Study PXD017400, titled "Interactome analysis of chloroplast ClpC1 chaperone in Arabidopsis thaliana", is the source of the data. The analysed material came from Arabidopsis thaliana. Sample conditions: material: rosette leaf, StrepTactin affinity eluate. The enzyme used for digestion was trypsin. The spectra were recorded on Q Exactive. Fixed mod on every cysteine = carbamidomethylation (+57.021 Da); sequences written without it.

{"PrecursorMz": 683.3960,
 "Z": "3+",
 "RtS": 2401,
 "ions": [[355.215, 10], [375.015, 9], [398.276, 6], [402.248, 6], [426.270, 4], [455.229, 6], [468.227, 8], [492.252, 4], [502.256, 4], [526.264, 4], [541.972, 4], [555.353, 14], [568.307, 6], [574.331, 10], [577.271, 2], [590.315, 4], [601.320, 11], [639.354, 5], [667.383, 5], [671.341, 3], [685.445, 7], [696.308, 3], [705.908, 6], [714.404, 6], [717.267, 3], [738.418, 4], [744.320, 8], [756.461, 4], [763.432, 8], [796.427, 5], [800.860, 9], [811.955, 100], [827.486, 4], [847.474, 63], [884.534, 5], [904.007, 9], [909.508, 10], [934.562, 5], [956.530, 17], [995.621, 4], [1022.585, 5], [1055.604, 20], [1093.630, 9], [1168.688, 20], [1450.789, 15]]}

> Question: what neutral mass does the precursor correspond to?
Neutral mass: 2047.166 Da; formula: (m/z − 1.00728) × 3.

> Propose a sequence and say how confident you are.
AGLIAPDGGKLVELIVEEPK 0.99

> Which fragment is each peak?
398.28 is a5, 426.27 is b5, 502.26 is y4, 568.31 is internal PDGGKL, 601.32 is y5, 705.91 is y13^2+, 714.40 is y6, 763.43 is y14^2+, 811.96 is y15^2+, 827.49 is y7, 847.47 is y16^2+, 904.01 is y17^2+, 956.53 is y8, 1055.60 is y9, 1168.69 is y10

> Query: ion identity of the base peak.
It is y15^2+ at m/z 811.955: the last 15 residues (PDGGKLVELIVEEPK), charge 2+.

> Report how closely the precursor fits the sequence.
Compared with the calculated m/z (683.3928), the error amounts to +4.7 ppm.

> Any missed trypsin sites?
After K10; 1 in total.

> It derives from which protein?
ATP sulfurylase 1, chloroplastic (APS1, Q9LIK9), residues 48 to 67.